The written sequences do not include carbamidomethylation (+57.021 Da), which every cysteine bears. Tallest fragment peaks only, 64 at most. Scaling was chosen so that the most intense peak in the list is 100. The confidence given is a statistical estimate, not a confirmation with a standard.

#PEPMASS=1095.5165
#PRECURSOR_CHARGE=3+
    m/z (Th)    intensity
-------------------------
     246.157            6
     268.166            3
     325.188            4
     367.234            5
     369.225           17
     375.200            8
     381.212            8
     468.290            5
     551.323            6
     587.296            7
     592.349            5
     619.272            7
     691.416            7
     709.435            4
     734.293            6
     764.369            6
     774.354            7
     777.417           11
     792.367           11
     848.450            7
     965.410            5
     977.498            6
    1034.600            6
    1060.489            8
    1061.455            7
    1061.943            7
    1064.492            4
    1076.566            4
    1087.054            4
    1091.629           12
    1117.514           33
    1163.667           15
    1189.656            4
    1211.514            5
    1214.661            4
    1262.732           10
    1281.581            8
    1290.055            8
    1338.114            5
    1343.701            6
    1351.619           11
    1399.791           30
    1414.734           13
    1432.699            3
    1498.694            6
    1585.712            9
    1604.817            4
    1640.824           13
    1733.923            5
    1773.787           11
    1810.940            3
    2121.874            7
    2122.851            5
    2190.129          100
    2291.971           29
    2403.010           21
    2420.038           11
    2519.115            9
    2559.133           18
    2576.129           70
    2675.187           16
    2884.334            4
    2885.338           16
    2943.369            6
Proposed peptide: LGATGPLVGVQGLGCMGMSFAYGPTKDEDEAR
Match confidence: 0.99
Theoretical neutral mass: 3283.5312 Da | Mass error: -1.1 ppm | Matched intensity: 50% | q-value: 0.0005 | Neutral mass: 3283.528 Da | Order taken from the database: L1-G5, P6-L7, G12-L13, G14-M16, G17-M18, A21-Y22, P24-K26, E28-D29, A31-R32
Explained peaks: 246.16 (y2), 268.17 (int GPL), 325.19 (b4-18), 367.23 (int GPLV), 375.20 (y3), 592.35 (b7-18), 619.27 (y5), 691.42 (b8-18), 709.44 (b8), 734.29 (y6), 1060.49 (y9), 1061.46 (y19(2+)), 1117.51 (y10), 1163.67 (b13), 1338.11 (y25(2+)), 1351.62 (y12), 1498.69 (y13), 1585.71 (y14), 1773.79 (y16), 2121.87 (y19), 2291.97 (y21), 2403.01 (y22-17), 2420.04 (y22), 2519.12 (y23), 2559.13 (y24-17), 2576.13 (y24), 2675.19 (y25), 2885.34 (y27)

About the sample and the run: Taxon: Streptomyces rimosus subsp. rimosus. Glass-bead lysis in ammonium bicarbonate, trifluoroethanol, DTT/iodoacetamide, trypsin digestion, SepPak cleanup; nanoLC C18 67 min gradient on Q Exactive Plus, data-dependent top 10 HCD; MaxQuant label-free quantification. The sample: material: cells. Proteins were proteolysed with trypsin. The software merged each recognised isotope cluster into one peak at charge 1.